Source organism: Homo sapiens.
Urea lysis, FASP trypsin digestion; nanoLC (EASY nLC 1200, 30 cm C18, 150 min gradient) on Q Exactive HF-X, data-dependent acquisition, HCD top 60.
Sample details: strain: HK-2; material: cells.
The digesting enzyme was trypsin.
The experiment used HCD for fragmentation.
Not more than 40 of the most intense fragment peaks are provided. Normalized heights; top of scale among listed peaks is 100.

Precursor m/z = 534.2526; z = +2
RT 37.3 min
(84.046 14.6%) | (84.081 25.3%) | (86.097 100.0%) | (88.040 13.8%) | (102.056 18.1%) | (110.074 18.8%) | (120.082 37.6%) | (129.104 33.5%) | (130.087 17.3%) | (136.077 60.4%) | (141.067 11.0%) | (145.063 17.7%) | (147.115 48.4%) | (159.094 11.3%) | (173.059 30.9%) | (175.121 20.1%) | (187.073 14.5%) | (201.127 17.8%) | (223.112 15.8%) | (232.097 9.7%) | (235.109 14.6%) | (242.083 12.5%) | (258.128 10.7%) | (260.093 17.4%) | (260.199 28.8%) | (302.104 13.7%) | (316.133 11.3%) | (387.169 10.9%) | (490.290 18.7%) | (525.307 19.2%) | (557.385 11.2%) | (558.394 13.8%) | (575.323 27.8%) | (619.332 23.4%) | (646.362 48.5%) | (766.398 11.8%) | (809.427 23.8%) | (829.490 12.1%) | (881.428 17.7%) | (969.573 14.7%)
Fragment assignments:
  175.121 y1
  490.290 y4
  619.332 y5
  766.398 y6
  881.428 y7
  187.073 b2
  302.104 b3
  84.046 imm. E-H2O
  86.097 imm. L/I
  88.040 imm. D
  102.056 imm. E
  120.082 imm. F
Ranking:
1. ADDFEMAIR (99%)
Modifications: none | Molecular formula: C45H70N12O16S | Theoretical neutral mass: 1066.4753 Da | Mass error: +14.3 ppm | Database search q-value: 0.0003 | Organism: Homo sapiens | Observed mass: 1066.491 Da | Cleavage: one end was not made by the enzyme